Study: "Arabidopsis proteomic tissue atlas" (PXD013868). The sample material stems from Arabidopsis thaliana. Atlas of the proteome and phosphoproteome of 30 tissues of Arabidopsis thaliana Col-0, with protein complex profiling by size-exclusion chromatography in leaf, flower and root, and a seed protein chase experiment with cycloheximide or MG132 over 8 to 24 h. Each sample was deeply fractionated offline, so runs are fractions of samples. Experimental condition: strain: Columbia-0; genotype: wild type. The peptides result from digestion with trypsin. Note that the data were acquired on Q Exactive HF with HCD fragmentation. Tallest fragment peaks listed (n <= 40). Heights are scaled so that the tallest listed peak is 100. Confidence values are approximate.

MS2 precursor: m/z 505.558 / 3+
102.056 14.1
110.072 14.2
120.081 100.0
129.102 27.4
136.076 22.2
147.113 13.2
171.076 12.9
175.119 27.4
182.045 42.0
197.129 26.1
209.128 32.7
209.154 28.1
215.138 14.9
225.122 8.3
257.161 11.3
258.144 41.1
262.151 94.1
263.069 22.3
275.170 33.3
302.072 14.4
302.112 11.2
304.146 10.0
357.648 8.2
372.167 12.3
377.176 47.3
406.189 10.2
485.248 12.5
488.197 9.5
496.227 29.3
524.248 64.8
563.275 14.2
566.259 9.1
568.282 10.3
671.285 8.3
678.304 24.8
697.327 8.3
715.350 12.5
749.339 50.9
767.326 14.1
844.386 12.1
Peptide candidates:
1. FSHLTEEM(+15.99)FDSR	99%
Mods: oxidation on M8
Formula: C65H95N17O23S
Share of listed intensity explained: 49%
Labelled peaks:
102.06  E immonium
110.07  H immonium
120.08  F immonium
175.12  y1
197.13  LT-H2O internal
215.14  LT internal
262.15  y2
372.17  b3
377.18  y3
485.25  b4
524.25  y4
568.28  b5-H2O
671.29  y5
697.33  b6-H2O
715.35  b6
844.39  b7